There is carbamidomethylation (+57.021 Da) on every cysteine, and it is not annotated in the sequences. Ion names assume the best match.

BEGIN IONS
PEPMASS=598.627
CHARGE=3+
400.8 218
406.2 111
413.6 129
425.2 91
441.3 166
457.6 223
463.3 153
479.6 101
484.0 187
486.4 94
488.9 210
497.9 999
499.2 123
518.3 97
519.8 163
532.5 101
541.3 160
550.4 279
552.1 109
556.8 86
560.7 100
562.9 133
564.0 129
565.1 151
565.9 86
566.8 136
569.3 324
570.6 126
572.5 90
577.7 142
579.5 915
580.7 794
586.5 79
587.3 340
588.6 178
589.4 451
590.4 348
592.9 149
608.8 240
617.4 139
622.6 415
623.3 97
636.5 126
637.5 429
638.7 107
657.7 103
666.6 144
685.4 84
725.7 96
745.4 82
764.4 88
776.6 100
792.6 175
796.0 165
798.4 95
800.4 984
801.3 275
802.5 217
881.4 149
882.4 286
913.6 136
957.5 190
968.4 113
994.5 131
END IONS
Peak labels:
- y4, 406.2
- b9^2, 441.3
- y9^2, 457.6
- y5, 463.3
- b10^2, 497.9
- y6, 550.4
- b11^2, 579.5
- precursor-H2O^3, 592.9
- b12^2, 622.6
- y7, 637.5
- y7 13C, 638.7
- b13^2, 666.6
- b15^2, 745.4
- b16^2, 796.0
- y8, 800.4
- y8 13C, 801.3
- b9, 881.4
- y9, 913.6
- b10, 994.5
Interpretation: GSQDHTAALLYSSGTTGK
Confidence: high, 90%
Formula: C75H120N22O29
Calculated mass: 1792.8592 Da
Explained intensity: 44%
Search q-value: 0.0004
Precursor neutral mass: 1792.859 Da
Order not fixed by the main ion series: G1-L9, G17-K18

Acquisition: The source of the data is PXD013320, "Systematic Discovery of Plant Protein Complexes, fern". Derived from Ceratopteris richardii. Sample conditions: run type: fraction series; material: frond extract; extract: native extract, size exclusion chromatography. Proteins were proteolysed with trypsin. The experiment used Orbitrap Fusion as its mass spectrometer. Fragment tolerance: 0.5 m/z.